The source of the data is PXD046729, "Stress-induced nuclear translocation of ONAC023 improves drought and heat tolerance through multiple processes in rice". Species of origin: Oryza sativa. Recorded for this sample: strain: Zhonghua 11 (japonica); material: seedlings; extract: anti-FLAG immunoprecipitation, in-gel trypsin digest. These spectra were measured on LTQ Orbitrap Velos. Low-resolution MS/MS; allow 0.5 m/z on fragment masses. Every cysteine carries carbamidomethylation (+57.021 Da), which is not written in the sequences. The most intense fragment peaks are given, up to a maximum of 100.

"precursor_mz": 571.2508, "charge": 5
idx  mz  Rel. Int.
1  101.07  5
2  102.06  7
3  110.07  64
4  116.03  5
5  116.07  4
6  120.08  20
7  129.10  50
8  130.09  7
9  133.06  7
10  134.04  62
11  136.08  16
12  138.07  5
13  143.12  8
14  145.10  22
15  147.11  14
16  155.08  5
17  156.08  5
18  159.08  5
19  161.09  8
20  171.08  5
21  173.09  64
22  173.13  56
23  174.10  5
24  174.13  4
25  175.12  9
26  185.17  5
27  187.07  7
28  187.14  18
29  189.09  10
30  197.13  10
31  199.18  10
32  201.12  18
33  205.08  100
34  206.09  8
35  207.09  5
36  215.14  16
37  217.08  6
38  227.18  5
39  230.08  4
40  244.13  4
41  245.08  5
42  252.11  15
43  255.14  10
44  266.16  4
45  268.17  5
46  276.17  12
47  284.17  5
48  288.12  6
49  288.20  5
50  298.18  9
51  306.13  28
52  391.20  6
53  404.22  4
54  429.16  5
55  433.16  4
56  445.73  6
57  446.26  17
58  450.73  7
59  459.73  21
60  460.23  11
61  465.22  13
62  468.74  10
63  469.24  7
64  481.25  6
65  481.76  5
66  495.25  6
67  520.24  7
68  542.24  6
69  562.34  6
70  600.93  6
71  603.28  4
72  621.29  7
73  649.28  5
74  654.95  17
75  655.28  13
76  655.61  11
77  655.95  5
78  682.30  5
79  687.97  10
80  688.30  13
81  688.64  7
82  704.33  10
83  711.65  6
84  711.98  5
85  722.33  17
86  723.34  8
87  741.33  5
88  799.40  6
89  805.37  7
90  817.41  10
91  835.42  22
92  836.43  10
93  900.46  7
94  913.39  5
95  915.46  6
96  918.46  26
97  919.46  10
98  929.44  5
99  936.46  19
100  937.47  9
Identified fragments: no assignments
Peptide candidates: unidentified
Observed mass: 2851.218 Da